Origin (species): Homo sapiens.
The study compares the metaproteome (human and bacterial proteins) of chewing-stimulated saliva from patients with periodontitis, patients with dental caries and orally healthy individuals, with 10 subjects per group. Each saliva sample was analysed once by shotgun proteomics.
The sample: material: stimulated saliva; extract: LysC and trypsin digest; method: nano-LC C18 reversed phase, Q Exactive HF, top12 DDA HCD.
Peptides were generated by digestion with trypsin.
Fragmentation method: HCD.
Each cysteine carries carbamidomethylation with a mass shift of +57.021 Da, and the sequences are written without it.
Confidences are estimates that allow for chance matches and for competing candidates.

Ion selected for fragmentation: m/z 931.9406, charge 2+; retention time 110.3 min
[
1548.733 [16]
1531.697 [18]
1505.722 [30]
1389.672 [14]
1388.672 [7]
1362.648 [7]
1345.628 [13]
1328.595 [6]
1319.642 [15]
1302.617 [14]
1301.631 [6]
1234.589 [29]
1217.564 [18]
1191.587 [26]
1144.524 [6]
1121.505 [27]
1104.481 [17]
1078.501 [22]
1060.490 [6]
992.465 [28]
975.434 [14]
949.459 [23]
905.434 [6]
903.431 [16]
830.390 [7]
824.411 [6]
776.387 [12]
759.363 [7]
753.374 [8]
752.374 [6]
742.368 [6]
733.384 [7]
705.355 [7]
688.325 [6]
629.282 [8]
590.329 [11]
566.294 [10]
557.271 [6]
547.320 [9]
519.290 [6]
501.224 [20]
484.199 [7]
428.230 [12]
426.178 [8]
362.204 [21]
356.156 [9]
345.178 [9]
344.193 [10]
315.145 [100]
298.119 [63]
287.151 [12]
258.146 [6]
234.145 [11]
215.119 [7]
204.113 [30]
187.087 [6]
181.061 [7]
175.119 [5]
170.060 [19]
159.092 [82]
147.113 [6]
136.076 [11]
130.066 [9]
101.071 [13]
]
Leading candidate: WQWQLESEADARQ[+0.9840]SK
Confidence in the match: leaning
Next best: WQWQLESEADAR[+0.9840]QSK - doubtful
Protein's organism: Homo sapiens
Observed mass: 1861.867 Da
Ions assigned, taking the likeliest candidate: {"Q immonium": 101.071, "y1": 147.113, "W immonium": 159.092, "y2": 234.145, "a2": 287.151, "b2-NH3": 298.119, "b2": 315.145, "y3-H2O": 345.178, "WQL internal": 428.230, "b3-NH3": 484.199, "b3": 501.224, "y4": 519.290, "WQLE internal": 557.271, "y5": 590.329, "b4": 629.282, "y6-NH3": 688.325, "y6": 705.355, "b5": 742.368, "y7-NH3": 759.363, "y7": 776.387, "y14-NH3++": 830.390, "y8": 905.434, "y9-NH3": 975.434, "y9": 992.465, "y10-NH3": 1104.481, "y10": 1121.505, "y11-NH3": 1217.564, "y11": 1234.589, "y12-NH3": 1345.628, "y12": 1362.648, "y13-NH3": 1531.697, "y13": 1548.733}